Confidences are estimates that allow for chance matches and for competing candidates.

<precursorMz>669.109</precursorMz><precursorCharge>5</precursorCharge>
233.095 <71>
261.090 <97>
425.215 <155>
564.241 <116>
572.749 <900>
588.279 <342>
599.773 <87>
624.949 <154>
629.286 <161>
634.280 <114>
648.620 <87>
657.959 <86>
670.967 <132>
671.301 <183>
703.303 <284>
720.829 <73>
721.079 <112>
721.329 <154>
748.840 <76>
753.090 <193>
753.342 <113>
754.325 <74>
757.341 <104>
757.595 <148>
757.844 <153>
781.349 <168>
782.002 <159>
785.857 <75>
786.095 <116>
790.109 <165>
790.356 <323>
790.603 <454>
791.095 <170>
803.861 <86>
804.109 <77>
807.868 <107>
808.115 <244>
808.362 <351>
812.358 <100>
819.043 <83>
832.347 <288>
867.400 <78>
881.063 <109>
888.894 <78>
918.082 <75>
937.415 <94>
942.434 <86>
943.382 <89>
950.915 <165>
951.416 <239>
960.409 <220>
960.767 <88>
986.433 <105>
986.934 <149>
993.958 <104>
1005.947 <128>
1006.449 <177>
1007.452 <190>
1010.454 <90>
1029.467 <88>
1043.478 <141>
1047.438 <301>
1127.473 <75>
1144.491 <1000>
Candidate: LAMEQQWLHGHPHMHGGHLPSQEDYYSR
Chance of being right: 90%
Not ruled out: -
PTMs: none | Theoretical neutral mass: 3340.5043 Da | Bond coverage: 13 of 27 | Protein: Arginine-glutamic acid dipeptide repeats protein (RERE, Q9P2R6) | Position in protein: 1530-1557 | Species: Homo sapiens | Neutral mass: 3340.509 Da
Explained peaks:
y3+: 425.22
y4+: 588.28
y5+: 703.30
y6+: 832.35
y7+: 960.41
y8+: 1047.44
y9+: 1144.49
y9++: 572.75
y10++: 629.29
y15++: 888.89
y17++: 1005.95
y17+++: 670.97
y20+++: 781.35
y21+++: 819.04
y22+++: 881.06
y7-NH3+: 943.38
y9-NH3+: 1127.47
y9-NH3++: 564.24
b16-NH3++: 937.42
int. ME-CO: 233.10
int. ME: 261.09
y17+++ isotope: 671.30
y17++ isotope: 1006.45

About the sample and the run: The sample originates from Homo sapiens. Cleavage enzyme: trypsin. Fragmentation | HCD.